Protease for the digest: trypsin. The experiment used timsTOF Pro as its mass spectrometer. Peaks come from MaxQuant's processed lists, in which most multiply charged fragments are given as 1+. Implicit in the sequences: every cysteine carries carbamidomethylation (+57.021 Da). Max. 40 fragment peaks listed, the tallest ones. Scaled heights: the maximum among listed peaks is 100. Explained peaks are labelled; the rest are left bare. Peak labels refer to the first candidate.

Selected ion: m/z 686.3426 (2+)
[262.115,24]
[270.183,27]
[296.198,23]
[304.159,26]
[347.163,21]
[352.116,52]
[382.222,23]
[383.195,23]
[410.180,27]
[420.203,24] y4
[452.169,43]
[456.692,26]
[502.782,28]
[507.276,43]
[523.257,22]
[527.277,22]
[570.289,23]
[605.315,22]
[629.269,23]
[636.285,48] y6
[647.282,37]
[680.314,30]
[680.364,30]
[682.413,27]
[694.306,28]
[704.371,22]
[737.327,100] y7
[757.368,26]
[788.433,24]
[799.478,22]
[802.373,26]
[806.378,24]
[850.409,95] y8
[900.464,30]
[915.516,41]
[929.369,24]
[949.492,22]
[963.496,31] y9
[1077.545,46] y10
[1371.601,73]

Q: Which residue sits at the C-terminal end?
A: Lysine, written K.

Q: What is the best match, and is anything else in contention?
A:
* FFNILTTN(+0.98)TDGK - 95%

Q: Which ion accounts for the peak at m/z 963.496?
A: Assignment for m/z 963.496: y9, i.e. the last 9 residues (ILTTNTDGK), charge 1+.

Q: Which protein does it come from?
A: Gamma-glutamyl hydrolase (Ggh, Q9Z0L8), residues 212 to 223.